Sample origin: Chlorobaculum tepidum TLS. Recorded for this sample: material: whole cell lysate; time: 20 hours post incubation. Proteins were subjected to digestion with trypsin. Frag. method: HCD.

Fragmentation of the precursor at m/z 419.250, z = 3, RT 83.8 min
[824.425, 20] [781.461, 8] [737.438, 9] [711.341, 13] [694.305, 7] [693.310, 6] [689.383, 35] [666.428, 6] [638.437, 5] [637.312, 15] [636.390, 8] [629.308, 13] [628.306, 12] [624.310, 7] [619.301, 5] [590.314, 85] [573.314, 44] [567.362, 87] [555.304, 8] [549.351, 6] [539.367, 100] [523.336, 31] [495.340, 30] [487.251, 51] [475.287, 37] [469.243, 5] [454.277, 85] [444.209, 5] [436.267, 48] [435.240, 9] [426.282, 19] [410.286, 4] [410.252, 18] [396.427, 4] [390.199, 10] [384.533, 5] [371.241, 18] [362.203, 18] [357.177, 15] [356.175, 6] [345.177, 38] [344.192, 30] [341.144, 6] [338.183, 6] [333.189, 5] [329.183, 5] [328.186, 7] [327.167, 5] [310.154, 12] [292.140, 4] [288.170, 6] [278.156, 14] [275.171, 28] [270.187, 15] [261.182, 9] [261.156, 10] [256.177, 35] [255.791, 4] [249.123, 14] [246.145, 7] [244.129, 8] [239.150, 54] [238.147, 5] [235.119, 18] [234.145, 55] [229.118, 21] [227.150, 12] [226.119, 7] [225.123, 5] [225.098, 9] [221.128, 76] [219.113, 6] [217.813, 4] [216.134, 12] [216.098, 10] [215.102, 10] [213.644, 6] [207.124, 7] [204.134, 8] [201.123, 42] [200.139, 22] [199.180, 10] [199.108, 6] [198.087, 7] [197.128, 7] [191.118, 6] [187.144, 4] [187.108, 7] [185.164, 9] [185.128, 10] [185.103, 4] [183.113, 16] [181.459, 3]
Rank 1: VRPTIVDLQSK (prob. 99%)
Share of listed intensity explained: 48%; Bonds covered: 7 of 10; From protein: Glutamyl-tRNA reductase (hemA, Q93ST4); Residues: 342-352; Taxon: Chlorobaculum tepidum; Observed mass: 1254.728 Da; Residues whose order the peaks leave open: V1-R2, P3-T4, S10-K11
Peak annotations: y2 (234.145); y3 (362.203); y4 (475.287); y4(2+) (238.147); y5 (590.314); y6 (689.383); b2 (256.177); b4 (454.277); b5 (567.362); b6 (666.428); b7 (781.461); y2-H2O (216.134); y3-H2O (344.192); y3-NH3 (345.177); b2-NH3 (239.150); b4-H2O (436.267); b5-H2O (549.351); a4 (426.282); a5 (539.367); a6 (638.437); IVD internal (328.186); LQS internal (329.183); DLQ internal (357.177); DLQS internal (444.209)
Probable second peptide in the scan: TFAIISHPDAGK (3+), giving y2 (204.134); b2 (249.123); y3 (275.171); y4 (390.199); y5 (487.251); y6 (624.310); y7 (711.341); y8 (824.425)